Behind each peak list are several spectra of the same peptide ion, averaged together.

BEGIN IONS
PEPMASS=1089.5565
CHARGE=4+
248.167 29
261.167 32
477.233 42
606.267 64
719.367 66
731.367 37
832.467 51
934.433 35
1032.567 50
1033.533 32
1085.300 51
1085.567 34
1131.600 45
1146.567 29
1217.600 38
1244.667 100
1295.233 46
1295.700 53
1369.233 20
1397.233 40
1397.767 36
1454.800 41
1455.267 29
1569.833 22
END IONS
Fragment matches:
248.167 → y2 +TK
477.233 → y4 +ND
606.267 → y5 +E
719.367 → y6 +L
832.467 → y7 +L
1032.567 → y9 +SL
1131.600 → y10 +V
1244.667 → y23^2+
1295.233 → y24^2+ +T
1397.233 → y26^2+ +GF
1454.800 → y27^2+ +D
1569.833 → y29^2+ +TE
261.167 → b2 +FL
731.367 → b7
1033.533 → b10 +SQS
1146.567 → b11 +L
1217.600 → b12 +A
1085.300 → p-17^4+
1085.567 → p-17^4+ iso1
Suggested sequence: FLLDNGASQSLATEDGFTPLAVALQQGHDQVVSLLLENDTK [high]
Modified residues: none
Monoisotopic mass: 4354.1969 Da
Organism: Rattus norvegicus

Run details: Origin (species): Rattus norvegicus. Fragmentation method: CID.